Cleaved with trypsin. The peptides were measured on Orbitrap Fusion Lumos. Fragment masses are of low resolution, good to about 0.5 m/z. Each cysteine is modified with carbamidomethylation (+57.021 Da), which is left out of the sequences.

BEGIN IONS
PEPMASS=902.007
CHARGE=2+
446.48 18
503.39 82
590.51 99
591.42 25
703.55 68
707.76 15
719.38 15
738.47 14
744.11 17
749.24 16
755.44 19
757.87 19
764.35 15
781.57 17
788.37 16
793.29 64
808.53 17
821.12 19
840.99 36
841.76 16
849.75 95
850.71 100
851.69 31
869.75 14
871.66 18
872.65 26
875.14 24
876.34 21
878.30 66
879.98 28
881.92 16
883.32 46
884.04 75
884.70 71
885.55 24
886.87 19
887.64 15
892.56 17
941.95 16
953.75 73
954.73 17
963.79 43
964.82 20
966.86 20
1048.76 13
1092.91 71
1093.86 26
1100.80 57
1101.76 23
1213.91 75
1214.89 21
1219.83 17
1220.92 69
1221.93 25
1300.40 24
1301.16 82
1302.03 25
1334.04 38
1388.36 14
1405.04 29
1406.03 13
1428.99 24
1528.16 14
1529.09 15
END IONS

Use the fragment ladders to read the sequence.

In neutral form, the 2+ precursor at m/z 902.007 has a mass of 1801.999 Da.

Series: y; read from: C-terminus; start: water plus a proton (19.018):
y? 446.48: +427.46 = residues left unassigned
y? 503.39: +56.91 = G
y? 590.51: +87.12 = S
y? 703.55: +113.04 = L/I
y? 850.71: +147.16 = F
y? 963.79: +113.08 = L/I
y? 1092.91: +129.12 = E
y? 1220.92: +128.01 = K/Q
y? 1334.04: +113.12 = L/I
y? 1405.04: +71.00 = A
Spacing between the final y ion and MH+: 397.97 = residues left unassigned

Reading the b ions from the N-terminus, with a proton (1.007) as the start:
b? 953.75: +952.74 = residues left unassigned
b? 1100.80: +147.05 = F
b? 1213.91: +113.11 = L/I
b? 1428.99: +215.08 = perhaps K/Q + S, or N + T (order unknown)
b? 1528.16: +99.17 = V
Difference between MH+ less water and the last b ion: 256.84 = perhaps A + W, or C(+57.02) + P, or E + K/Q, or R + T (order unknown)

Across the two ladders, b 1428.99 to the complement of y 446.48: 71.46 = A

These singly charged ions give only part of the sequence: [gap 397.97]AL(K/Q)ELFLSGAV[gap 256.84]. L stands for leucine or isoleucine, which have the same mass.

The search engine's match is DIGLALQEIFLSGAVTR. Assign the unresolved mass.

397.97 = DIGL (calculated 398.217)
256.84 = TR (calculated 257.149)
Peptide mass: 1801.994 Da (calculated).

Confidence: very strong
Annotation:
| m/z | ion |
|---|---|
| 446.48 | y4 |
| 503.39 | y5 |
| 590.51 | y6 |
| 591.42 | y6 isotope |
| 703.55 | y7 |
| 788.37 | y15^2 |
| 850.71 | y8 |
| 851.69 | y8 isotope |
| 953.75 | b9 |
| 954.73 | b9 isotope |
| 963.79 | y9 |
| 964.82 | y9 isotope |
| 1092.91 | y10 |
| 1093.86 | y10 isotope |
| 1100.80 | b10 |
| 1101.76 | b10 isotope |
| 1213.91 | b11 |
| 1214.89 | b11 isotope |
| 1220.92 | y11 |
| 1221.93 | y11 isotope |
| 1334.04 | y12 |
| 1405.04 | y13 |
| 1406.03 | y13 isotope |
| 1428.99 | b14 |
| 1528.16 | b15 |
| 1529.09 | b15 isotope |